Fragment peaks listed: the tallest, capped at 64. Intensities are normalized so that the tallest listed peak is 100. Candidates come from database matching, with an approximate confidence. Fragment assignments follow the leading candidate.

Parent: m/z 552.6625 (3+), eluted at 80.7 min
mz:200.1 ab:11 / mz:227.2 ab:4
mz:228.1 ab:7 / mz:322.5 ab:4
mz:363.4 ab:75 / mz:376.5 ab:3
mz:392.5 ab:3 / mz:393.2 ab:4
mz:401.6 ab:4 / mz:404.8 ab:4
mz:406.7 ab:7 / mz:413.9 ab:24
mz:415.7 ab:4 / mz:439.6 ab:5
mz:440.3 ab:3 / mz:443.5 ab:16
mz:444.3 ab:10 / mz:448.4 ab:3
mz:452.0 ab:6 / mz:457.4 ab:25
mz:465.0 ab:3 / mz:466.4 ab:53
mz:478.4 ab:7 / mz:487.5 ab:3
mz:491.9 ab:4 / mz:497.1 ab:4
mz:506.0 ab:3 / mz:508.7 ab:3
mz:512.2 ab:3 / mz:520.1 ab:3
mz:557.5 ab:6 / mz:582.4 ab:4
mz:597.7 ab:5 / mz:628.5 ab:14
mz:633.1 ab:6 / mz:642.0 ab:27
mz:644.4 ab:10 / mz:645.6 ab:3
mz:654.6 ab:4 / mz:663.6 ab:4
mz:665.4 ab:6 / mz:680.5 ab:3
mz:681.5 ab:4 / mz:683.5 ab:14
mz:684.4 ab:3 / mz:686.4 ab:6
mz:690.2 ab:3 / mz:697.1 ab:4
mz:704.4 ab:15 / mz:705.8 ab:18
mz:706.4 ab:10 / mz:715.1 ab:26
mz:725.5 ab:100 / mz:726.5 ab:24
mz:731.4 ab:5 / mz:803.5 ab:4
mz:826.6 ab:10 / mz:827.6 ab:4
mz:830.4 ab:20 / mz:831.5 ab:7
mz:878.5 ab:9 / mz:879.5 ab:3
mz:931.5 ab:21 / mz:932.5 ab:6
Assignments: 200.1: a2, 228.1: b2, 363.4: y7^2+, 413.9: y8^2+, 444.3: y4, 457.4: b8-H2O^2+, 466.4: b8^2+, 487.5: y9^2+, 557.5: y5, 582.4: b5, 628.5: y6, 642.0: y12-H2O^2+, 663.6: b12^2+, 665.4: b6-H2O, 683.5: b6, 684.4: b6 M+1, 715.1: y13^2+, 725.5: y7, 726.5: y7 M+1, 826.6: y8, 827.6: y8 M+1, 830.4: b7, 831.5: b7 M+1, 931.5: b8, 932.5: b8 M+1
Best match: NIKPETFTPALIALK
Confidence: firm
Elemental formula: C78H130N18O21 | Precursor error: -0.1 ppm | Explained intensity: 71% | Bonds covered: 9 of 14 | Source protein: Uncharacterized protein (mhp493, Q600G2) | Protein positions: 1400-1414 | Organism: Mesomycoplasma hyopneumoniae | Observed mass: 1654.966 Da | Residues the ladder does not order: N1-I2, K3-E5, A13-K15

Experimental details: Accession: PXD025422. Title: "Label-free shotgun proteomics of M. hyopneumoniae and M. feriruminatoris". The study covers Mesomycoplasma hyopneumoniae 232 and Mycoplasma feriruminatoris. Conditions of this sample: strain: 232; material: cells; medium: Hayflick medium without glucose with 0.5% sodium pyruvate; time: 48 h growth. The digesting enzyme was trypsin. MS/MS on LTQ Orbitrap Velos, fragmentation by CID. Fragments were measured at unit resolution, so match them within 0.5 m/z.